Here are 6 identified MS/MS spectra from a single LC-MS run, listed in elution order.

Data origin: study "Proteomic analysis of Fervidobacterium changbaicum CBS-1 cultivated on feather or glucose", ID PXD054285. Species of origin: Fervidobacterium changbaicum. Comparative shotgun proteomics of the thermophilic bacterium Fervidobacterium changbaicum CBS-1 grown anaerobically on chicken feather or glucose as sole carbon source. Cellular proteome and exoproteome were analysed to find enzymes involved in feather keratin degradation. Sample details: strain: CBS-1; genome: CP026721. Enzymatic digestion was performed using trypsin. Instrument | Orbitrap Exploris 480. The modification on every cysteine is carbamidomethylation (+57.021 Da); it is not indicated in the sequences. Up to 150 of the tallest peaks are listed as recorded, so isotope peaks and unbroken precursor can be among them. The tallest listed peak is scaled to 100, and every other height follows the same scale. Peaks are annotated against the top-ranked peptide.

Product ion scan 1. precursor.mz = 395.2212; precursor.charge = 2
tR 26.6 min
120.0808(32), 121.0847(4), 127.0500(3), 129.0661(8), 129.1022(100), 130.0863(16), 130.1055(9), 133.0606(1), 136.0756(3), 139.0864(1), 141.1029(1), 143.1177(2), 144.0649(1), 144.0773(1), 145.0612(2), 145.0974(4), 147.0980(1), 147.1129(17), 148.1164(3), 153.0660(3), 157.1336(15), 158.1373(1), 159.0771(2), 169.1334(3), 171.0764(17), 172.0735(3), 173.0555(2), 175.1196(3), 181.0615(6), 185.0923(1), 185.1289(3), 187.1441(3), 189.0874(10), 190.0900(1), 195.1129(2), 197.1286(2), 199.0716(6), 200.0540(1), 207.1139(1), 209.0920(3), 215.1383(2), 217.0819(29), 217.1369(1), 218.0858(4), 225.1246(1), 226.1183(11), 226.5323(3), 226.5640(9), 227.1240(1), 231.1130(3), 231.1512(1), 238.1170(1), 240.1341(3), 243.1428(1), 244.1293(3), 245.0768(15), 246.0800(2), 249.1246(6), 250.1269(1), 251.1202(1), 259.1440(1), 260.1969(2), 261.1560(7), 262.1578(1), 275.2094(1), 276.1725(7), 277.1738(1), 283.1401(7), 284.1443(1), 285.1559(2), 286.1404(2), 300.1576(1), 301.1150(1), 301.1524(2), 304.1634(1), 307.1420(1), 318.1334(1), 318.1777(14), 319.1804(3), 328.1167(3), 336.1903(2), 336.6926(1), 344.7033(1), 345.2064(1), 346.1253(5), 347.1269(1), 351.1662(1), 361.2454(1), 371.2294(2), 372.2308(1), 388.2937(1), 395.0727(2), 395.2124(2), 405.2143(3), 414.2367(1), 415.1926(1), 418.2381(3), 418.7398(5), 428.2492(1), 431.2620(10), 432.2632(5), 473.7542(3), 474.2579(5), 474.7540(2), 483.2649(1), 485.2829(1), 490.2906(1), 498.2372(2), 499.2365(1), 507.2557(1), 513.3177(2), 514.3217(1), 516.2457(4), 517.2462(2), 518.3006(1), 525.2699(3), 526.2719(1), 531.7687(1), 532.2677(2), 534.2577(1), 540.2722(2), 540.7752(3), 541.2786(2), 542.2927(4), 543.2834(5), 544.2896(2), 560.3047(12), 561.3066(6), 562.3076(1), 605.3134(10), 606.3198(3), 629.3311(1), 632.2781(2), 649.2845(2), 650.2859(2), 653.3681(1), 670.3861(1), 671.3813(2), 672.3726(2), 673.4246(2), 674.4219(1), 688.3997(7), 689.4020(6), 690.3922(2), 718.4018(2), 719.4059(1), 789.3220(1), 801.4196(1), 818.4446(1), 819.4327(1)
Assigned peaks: 129.1022 = y1-H2O | 130.0863 = y1-NH3 | 130.1055 = y1-H2O isotope | 147.1129 = y1 | 148.1164 = y1 isotope | 157.1336 = a2 | 158.1373 = a2 isotope | 185.1289 = b2 | 260.1969 = y2 | 300.1576 = b3 | 361.2454 = y3 | 490.2906 = y4 | 605.3134 = y5 | 606.3198 = y5 isotope | 718.4018 = y6 | 719.4059 = y6 isotope
Top candidate: ALDETLK (prob. 0.90)
Likely also present: TDEFKELGNK (3+, m/z 394.20): 217.0819 = b2 | 261.1560 = y2 | 318.1777 = y3 | 346.1253 = b3 | 431.2620 = y4 | 560.3047 = y5 | 688.3997 = y6

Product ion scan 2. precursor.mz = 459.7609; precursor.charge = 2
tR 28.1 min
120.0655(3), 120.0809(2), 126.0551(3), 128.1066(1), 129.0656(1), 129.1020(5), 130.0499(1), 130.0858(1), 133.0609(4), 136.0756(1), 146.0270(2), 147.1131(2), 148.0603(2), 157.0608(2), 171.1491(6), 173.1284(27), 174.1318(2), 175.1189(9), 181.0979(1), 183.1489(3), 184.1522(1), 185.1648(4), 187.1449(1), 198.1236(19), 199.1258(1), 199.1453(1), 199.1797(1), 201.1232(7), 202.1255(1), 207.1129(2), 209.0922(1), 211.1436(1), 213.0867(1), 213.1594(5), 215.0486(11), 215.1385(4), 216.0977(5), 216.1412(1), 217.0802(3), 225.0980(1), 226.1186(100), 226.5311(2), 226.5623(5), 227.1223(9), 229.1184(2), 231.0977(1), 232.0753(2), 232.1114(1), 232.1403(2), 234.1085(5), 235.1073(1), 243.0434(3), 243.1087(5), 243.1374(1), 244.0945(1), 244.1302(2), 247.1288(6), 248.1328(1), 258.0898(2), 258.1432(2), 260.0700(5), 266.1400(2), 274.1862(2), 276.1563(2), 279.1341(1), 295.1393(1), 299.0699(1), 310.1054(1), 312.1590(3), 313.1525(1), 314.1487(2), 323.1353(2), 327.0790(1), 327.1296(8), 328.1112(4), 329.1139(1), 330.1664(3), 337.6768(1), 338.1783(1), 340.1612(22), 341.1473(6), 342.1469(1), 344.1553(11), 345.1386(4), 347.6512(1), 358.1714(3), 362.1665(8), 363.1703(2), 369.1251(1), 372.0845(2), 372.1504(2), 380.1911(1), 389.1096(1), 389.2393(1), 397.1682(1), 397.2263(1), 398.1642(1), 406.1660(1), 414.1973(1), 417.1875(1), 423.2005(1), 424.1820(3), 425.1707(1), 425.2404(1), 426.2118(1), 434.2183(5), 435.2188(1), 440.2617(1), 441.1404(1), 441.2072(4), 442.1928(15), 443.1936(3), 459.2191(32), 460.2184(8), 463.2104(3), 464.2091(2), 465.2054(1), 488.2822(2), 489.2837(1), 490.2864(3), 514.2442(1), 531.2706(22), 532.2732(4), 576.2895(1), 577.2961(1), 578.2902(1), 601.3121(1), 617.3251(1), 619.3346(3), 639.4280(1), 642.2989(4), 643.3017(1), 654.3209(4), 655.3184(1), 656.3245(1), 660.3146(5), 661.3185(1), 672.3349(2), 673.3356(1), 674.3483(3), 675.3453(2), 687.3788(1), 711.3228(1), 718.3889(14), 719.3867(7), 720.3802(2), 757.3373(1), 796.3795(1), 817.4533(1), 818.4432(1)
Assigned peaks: 129.1020 = y1-H2O | 130.0858 = y1-NH3 | 147.1131 = y1 | 173.1284 = a2 | 174.1318 = a2 isotope | 201.1232 = b2 | 202.1255 = b2 isotope | 258.1432 = y2-H2O | 276.1563 = y2 | 389.2393 = y3 | 490.2864 = y4 | 601.3121 = y5-H2O | 619.3346 = y5 | 718.3889 = y6 | 719.3867 = y6 isotope | 817.4533 = y7
Top candidate: TVVETIEK (prob. 0.90)

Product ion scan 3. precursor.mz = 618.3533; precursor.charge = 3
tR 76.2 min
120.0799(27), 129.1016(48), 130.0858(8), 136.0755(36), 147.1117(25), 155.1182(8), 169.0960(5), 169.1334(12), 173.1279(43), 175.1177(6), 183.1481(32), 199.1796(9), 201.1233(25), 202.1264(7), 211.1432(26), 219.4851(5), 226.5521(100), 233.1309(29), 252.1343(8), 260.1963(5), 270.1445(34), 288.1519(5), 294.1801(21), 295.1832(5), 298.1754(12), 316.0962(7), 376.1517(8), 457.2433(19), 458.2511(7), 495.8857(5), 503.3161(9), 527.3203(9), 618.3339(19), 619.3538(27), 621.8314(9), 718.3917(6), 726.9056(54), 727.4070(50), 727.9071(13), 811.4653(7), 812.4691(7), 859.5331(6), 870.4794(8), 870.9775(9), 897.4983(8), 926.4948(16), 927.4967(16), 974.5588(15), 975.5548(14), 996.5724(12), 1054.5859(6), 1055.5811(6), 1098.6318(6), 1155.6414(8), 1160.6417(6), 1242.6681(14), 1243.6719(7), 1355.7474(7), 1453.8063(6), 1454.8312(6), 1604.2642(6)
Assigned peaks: 120.0799 = imm(F) | 129.1016 = y1-H2O | 130.0858 = y1-NH3 | 136.0755 = imm(Y) | 147.1117 = y1 | 173.1279 = a2 | 183.1481 = internal IP-CO | 201.1233 = b2 | 202.1264 = b2 isotope | 211.1432 = internal IP | 270.1445 = b3-H2O | 288.1519 = b3 | 294.1801 = y2 | 295.1832 = y2 isotope | 298.1754 = internal SIP | 457.2433 = y3 | 458.2511 = y3 isotope | 527.3203 = internal PLSTK | 621.8314 = y11^2+ | 718.3917 = y13-NH3^2+ | 726.9056 = y13^2+ | 727.4070 = y13^2+ isotope | 727.9071 = y13^2+ 2nd isotope | 811.4653 = y7 | 812.4691 = y7 isotope | 870.4794 = y16^2+ | 870.9775 = y16^2+ isotope | 926.4948 = y8 | 927.4967 = y8 isotope | 1054.5859 = y9 | 1055.5811 = y9 isotope | 1155.6414 = y10 | 1242.6681 = y11 | 1243.6719 = y11 isotope | 1355.7474 = y12
Top candidate: ISSIPLSTKDGVVVYFK (prob. 0.99)

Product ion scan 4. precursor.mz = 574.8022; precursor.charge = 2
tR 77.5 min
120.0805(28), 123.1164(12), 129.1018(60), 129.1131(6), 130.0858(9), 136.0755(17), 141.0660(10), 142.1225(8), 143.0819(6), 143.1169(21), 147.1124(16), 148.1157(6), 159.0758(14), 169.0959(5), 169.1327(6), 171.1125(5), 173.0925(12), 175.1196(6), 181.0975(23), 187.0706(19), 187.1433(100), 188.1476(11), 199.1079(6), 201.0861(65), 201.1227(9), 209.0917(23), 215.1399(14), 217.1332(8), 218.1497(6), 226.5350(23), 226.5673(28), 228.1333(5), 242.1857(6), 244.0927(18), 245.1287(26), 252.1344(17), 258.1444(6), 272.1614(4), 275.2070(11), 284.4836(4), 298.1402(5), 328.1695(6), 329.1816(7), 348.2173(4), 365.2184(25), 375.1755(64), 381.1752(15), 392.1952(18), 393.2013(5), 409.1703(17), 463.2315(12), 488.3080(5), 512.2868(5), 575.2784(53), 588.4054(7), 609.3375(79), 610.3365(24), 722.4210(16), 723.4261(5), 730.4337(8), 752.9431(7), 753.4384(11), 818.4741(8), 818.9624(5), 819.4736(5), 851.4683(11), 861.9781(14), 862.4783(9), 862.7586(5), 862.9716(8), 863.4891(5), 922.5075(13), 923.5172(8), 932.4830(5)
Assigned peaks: 120.0805 = imm(F) | 129.1018 = y1-H2O | 130.0858 = y1-NH3 | 147.1124 = y1 | 199.1079 = a2 | 201.1227 = y2-NH3 | 209.0917 = b2-H2O | 218.1497 = y2 | 298.1402 = b3 | 365.2184 = y3 | 392.1952 = internal PFF | 393.2013 = internal PFF isotope | 409.1703 = b4-H2O | 463.2315 = internal PFFA | 512.2868 = y4 | 609.3375 = y5 | 610.3365 = y5 isotope | 722.4210 = y6 | 723.4261 = y6 isotope | 851.4683 = y7 | 922.5075 = y8 | 923.5172 = y8 isotope
Top candidate: EPAEIPFFAK (prob. 0.99)

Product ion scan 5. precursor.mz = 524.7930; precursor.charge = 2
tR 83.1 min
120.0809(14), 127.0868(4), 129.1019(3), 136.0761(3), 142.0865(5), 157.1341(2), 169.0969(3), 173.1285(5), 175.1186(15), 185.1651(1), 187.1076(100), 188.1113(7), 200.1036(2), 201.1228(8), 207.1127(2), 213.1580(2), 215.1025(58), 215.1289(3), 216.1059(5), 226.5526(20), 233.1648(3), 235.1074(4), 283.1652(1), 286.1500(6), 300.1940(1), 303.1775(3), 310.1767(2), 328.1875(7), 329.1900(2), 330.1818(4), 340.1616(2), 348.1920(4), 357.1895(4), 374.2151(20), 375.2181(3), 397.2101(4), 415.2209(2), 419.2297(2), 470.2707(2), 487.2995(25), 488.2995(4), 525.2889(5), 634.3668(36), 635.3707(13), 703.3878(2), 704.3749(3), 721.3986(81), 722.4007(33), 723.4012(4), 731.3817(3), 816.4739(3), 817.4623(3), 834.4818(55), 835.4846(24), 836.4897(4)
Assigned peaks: 120.0809 = imm(F) | 173.1285 = internal LS-CO | 175.1186 = y1 | 185.1651 = internal VL-CO | 187.1076 = a2 | 188.1113 = a2 isotope | 200.1036 = internal AQ | 201.1228 = internal LS | 207.1127 = internal SF-CO | 213.1580 = internal VL | 215.1025 = b2 | 216.1059 = b2 isotope | 235.1074 = internal SF | 286.1500 = y2-NH3 | 300.1940 = a3 | 303.1775 = y2 | 310.1767 = b3-H2O | 328.1875 = b3 | 329.1900 = b3 isotope | 330.1818 = internal LSF-H2O | 348.1920 = internal LSF | 357.1895 = y3-NH3 | 374.2151 = y3 | 375.2181 = y3 isotope | 397.2101 = b4-H2O | 415.2209 = b4 | 419.2297 = internal SFIA | 470.2707 = y4-NH3 | 487.2995 = y4 | 488.2995 = y4 isotope | 634.3668 = y5 | 635.3707 = y5 isotope | 703.3878 = y6-H2O | 704.3749 = y6-NH3 | 721.3986 = y6 | 722.4007 = y6 isotope | 723.4012 = y6 2nd isotope | 816.4739 = y7-H2O | 817.4623 = y7-NH3 | 834.4818 = y7 | 835.4846 = y7 isotope | 836.4897 = y7 2nd isotope
Top candidate: DVLSFIAQR (prob. 0.99)

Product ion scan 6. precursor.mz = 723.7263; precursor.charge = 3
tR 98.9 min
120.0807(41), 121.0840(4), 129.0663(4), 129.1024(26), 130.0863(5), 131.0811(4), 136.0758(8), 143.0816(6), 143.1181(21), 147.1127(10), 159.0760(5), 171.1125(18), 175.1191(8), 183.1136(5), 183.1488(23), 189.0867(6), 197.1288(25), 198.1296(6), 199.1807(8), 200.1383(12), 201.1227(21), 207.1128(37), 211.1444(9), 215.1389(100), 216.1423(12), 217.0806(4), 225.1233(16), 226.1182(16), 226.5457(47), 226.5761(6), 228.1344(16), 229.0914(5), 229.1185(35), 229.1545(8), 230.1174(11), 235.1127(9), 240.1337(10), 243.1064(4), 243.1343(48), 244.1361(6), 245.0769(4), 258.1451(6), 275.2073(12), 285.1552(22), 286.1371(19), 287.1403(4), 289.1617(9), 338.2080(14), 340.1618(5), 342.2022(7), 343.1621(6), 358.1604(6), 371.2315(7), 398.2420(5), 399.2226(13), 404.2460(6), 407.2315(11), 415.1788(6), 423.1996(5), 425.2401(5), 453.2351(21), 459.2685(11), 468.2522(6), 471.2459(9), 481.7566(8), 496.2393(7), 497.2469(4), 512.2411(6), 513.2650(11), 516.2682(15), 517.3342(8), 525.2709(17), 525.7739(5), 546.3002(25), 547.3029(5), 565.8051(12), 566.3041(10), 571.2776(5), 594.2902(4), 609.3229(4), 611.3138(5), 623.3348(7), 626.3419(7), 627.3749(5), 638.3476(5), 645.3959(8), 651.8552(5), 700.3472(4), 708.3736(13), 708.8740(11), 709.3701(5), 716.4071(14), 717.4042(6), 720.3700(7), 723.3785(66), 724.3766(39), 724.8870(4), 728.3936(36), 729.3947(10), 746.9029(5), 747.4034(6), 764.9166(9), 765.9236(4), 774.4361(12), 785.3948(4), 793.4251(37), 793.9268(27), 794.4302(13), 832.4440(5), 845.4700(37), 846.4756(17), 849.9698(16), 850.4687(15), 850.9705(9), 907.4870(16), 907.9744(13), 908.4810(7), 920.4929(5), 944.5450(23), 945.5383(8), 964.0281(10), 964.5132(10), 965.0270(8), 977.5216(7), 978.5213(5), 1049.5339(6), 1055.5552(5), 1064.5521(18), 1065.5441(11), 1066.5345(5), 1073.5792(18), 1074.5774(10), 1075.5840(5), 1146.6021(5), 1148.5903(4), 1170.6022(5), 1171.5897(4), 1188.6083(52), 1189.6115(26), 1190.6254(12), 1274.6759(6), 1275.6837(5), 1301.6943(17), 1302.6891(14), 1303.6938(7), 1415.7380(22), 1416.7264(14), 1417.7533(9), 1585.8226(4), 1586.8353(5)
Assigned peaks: 129.1024 = y1-H2O | 130.0863 = y1-NH3 | 147.1127 = y1 | 215.1389 = a2 | 216.1423 = a2 isotope | 225.1233 = b2-H2O | 243.1343 = b2 | 244.1361 = b2 isotope | 275.2073 = y2 | 285.1552 = internal GLN | 338.2080 = b3-H2O | 342.2022 = internal LLD | 343.1621 = internal NLD | 358.1604 = internal LDE | 371.2315 = internal LEK | 398.2420 = internal LGLN | 399.2226 = internal LDLG | 404.2460 = y3 | 453.2351 = b4-H2O | 471.2459 = b4 | 517.3342 = y4 | 623.3348 = b6-H2O | 627.3749 = y5-H2O | 645.3959 = y5 | 708.3736 = y12^2+ | 708.8740 = y12^2+ isotope | 709.3701 = y12^2+ 2nd isotope | 764.9166 = y13^2+ | 774.4361 = y6 | 793.4251 = y14^2+ | 793.9268 = y14^2+ isotope | 794.4302 = y14^2+ 2nd isotope | 845.4700 = y7 | 846.4756 = y7 isotope | 849.9698 = y15^2+ | 850.4687 = y15^2+ isotope | 850.9705 = y15^2+ 2nd isotope | 907.4870 = y16^2+ | 944.5450 = y8 | 964.0281 = y17^2+ | 1073.5792 = y9 | 1074.5774 = y9 isotope | 1075.5840 = y9 2nd isotope | 1170.6022 = y10-H2O | 1171.5897 = y10-NH3 | 1188.6083 = y10 | 1189.6115 = y10 isotope | 1301.6943 = y11 | 1302.6891 = y11 isotope | 1303.6938 = y11 2nd isotope | 1415.7380 = y12 | 1585.8226 = y14 | 1586.8353 = y14 isotope
Top candidate: ELLDLGLNLDEVAEQLEKK (prob. 0.99)